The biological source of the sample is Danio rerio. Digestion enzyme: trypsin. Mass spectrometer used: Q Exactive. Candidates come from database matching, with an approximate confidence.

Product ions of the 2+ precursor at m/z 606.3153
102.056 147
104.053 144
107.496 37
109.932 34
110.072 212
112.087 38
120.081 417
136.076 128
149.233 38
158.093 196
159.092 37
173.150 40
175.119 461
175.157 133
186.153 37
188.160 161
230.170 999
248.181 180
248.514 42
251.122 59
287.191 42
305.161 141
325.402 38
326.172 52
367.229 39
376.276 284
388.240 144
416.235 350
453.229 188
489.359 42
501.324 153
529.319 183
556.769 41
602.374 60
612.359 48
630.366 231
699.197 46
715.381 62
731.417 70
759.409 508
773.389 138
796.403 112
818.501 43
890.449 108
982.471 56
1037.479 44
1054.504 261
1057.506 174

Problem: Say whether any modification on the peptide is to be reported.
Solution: Yes. Mods: a TMT 6/10/11-plex tag on the N-terminus.

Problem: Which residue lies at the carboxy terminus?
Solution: Arginine, i.e. R.

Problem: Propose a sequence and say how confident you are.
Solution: (+229.16)-GELTEMFR
How sure: almost certain
Alternatives: -

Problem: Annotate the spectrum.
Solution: 102.06 (immonium E), 104.05 (immonium M), 112.09 (immonium R-NH3), 120.08 (immonium F), 158.09 (y1-NH3), 175.12 (y1), 230.17 (cleaved tag), 287.19 (b1), 305.16 (y2-NH3), 388.24 (a2), 416.24 (b2), 453.23 (y3), 501.32 (a3), 529.32 (b3), 602.37 (a4), 612.36 (b4-H2O), 630.37 (b4), 731.42 (a5), 759.41 (b5), 796.40 (y6), 890.45 (b6)

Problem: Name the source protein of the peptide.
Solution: Histocompatibility (minor) 13 (hm13, Q6IQA7), residues 341 to 348.

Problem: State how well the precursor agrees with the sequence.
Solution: The m/z calculates to 606.3182, so the error is -4.8 ppm.